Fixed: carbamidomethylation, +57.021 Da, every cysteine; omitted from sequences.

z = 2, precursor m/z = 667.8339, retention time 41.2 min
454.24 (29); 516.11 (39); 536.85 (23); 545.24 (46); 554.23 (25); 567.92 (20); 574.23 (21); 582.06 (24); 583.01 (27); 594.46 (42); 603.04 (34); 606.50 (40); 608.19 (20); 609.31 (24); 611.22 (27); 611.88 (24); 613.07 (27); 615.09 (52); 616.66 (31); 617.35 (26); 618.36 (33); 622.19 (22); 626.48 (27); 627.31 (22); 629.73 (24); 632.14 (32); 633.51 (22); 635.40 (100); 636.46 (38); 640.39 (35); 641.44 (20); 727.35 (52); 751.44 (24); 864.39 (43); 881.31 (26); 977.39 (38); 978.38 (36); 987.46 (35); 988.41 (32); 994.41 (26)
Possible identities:
* LNENHSGELWK(+8.01) - confident
Modified residues: a heavy SILAC label on K11 | Formula: C52[13C]6H87N15[15N]2O19 | Explained intensity: 22% | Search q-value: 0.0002 | Organism: Homo sapiens | Order taken from the database: E3-N4, G7-E8, W10-K11
Peak labels: 454.24 (y3), 554.23 (y9 2+), 608.19 (b5), 611.22 (y10 2+), 640.39 (y5), 727.35 (y6), 864.39 (y7), 881.31 (b8), 994.41 (b9)

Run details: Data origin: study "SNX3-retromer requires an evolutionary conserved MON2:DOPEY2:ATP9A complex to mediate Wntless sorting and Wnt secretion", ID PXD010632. Biological source: Homo sapiens. The sample: strain: RPE-1; material: cell lysate; extract: GFP nanotrap immunoprecipitation; silac channels: GFP (light), GFP-SNX3 (medium), GFP-SNX12 (heavy). Protein digestion was performed with trypsin. Instrument used: LTQ Orbitrap Velos. Fragmentation used: CID. Fragment m/z values are accurate only to about 0.5.